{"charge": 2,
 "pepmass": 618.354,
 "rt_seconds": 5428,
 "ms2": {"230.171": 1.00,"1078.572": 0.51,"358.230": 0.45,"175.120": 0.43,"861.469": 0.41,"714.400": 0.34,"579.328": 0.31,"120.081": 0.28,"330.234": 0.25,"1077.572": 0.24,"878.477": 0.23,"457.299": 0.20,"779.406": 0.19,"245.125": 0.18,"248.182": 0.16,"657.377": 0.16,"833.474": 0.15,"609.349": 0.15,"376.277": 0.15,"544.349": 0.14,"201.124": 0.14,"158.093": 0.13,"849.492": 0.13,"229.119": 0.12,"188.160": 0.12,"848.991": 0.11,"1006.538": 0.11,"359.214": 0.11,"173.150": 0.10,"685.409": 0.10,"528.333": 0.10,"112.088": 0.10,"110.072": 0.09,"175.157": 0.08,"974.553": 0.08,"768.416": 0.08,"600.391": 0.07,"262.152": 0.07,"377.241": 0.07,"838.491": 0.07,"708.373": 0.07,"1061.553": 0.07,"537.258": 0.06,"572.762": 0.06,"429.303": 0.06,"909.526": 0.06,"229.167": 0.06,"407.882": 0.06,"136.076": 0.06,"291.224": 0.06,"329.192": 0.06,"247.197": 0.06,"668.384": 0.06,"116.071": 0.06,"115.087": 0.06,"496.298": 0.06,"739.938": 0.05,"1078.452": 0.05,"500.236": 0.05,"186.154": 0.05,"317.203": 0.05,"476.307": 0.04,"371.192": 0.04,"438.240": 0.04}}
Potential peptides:
- [TMT6plex]-QVAEGFISR (0.99)
Mods: a TMT 6/10/11-plex tag on the N-terminus; Share of listed intensity explained: 59%; Taxon: Homo sapiens; Neutral mass: 1234.693 Da; Cleavage: one end was not made by the enzyme; Residues whose order the peaks leave open: none
Fragment ions:
cleaved tag: 230.171
b1: 358.230
y1: 175.120
b6: 861.469
b5: 714.400
y5: 579.328
immonium F: 120.081
a1: 330.234
y8: 878.477
b2: 457.299
y7: 779.406
y2-NH3: 245.125
b4: 657.377
a6: 833.474
precursor-H2O++: 609.349
int. IS: 201.124
y1-NH3: 158.093
b3: 528.333
immonium R-NH3: 112.088
b7: 974.553
y2: 262.152
y6: 708.373
a2: 429.303

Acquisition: The sample was sourced from Homo sapiens. Proteins were cut into peptides with trypsin. The measurements used Q Exactive HF as the mass spectrometer and HCD for fragmentation.